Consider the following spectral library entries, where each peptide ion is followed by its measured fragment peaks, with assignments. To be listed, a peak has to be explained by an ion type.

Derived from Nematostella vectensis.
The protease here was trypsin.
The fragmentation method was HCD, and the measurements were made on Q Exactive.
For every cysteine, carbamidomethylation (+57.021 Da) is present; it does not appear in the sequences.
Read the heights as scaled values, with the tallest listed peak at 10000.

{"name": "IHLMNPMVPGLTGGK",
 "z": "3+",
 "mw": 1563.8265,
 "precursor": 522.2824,
 "mass_to_charge": [837.411,728.430,706.367,629.362,609.318,592.296,581.320,532.310,495.275,475.285,364.234,362.203,353.690,315.185,272.160,268.166,261.156,254.151,251.150,215.139,187.144,155.081,147.113,130.086,129.102,110.071],
 "intensity": [1703,1575,541,10000,9604,277,609,1887,622,611,1017,2113,1460,3958,306,497,1169,284,1755,252,1440,1019,933,290,1744,762],
 "ann": ["b7","y8","b6","y7","b5","b5-NH3","a5","y6","b4","y5","b3","y4","b6++","y7++","internal-GLT","internal-PGL","y3","internal-VPG","b2","internal-LT","internal-LT-CO","internal-PG","y1","y1-NH3","y1-H2O","imm(H)"]}
Match confidence: near certain

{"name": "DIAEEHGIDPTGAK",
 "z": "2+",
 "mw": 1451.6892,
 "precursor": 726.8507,
 "mass_to_charge": [980.431,895.473,865.394,758.402,752.315,717.844,695.296,612.796,473.272,448.232,429.196,423.198,376.221,300.154,275.171,229.118,218.150,201.123,201.087,147.113,130.086,129.102,110.071,102.055],
 "intensity": [4526,2445,1716,3496,1622,2092,1819,4070,10000,1655,712,1671,686,1334,1847,3103,1237,6069,1398,3047,2196,6245,3120,718],
 "ann": ["b9","y9","b8","y8","b7","precursor-H2O++","b6","y12++","y5","y9++","b4","internal-HGID","y4","b3","y3","b2","y2","a2","internal-AE","y1","y1-NH3","y1-H2O","imm(H)","imm(E)"]}
Match confidence: near certain